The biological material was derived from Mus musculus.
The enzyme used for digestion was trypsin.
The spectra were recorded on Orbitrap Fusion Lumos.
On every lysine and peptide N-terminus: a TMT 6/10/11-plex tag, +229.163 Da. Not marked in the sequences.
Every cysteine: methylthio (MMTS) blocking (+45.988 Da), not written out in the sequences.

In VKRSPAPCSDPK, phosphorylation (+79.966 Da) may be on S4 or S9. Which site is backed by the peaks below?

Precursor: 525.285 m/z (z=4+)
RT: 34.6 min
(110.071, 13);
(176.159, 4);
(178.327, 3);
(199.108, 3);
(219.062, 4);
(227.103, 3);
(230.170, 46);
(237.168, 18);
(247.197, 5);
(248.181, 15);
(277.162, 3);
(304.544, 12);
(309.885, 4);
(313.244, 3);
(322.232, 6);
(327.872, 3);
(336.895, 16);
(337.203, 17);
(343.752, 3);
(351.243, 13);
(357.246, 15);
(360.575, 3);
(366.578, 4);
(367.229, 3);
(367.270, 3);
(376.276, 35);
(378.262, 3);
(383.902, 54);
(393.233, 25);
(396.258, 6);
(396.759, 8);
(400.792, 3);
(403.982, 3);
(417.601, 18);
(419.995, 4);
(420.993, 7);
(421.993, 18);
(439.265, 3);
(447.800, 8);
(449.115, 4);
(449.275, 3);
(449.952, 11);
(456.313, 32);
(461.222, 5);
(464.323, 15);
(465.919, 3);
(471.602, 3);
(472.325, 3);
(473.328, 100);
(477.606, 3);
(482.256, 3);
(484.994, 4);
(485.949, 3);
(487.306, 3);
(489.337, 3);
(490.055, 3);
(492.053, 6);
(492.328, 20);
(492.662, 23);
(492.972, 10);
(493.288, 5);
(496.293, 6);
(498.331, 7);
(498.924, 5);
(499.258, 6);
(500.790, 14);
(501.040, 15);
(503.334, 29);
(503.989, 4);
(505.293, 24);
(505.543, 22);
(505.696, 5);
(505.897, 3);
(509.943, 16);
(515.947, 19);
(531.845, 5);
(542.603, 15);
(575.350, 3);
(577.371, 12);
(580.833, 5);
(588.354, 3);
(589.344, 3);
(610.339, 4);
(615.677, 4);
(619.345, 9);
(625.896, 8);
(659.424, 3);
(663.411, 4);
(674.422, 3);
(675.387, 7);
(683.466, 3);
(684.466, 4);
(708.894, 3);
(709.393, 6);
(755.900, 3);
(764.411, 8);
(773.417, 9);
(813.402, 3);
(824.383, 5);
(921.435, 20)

Answer: S4 (VKRS[Phospho]PAPCSDPK). For b(4) 3+ at 337.203, b(6) 3+ at 393.233 and y(6) at 921.435, S4 gives a match and placement on S9 gives none.

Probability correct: 99%
Assignments: y(2) = 473.328, tag ion = 230.170, y(1) = 376.276, b(4)-H3PO4 2+ = 456.313, b(6) 3+ = 393.233, y(6) = 921.435, y(2) 2+ = 237.168, b(4) 3+ = 337.203, b(10) 3+ = 542.603, prec-H3PO4 4+ iso1 = 501.040, prec-H3PO4 4+ = 500.790, b(10)-H3PO4 2+ = 764.411, y(4) = 675.387, b(4)-H2O 2+ = 496.293, b(6)-NH3 2+ = 580.833, y(5) = 824.383, y(6) 2+ = 461.222, int. PCSD = 449.115, b(10) 2+ = 813.402, b(2) 2+ = 343.752, y(3) = 588.354, b(6) 2+ = 589.344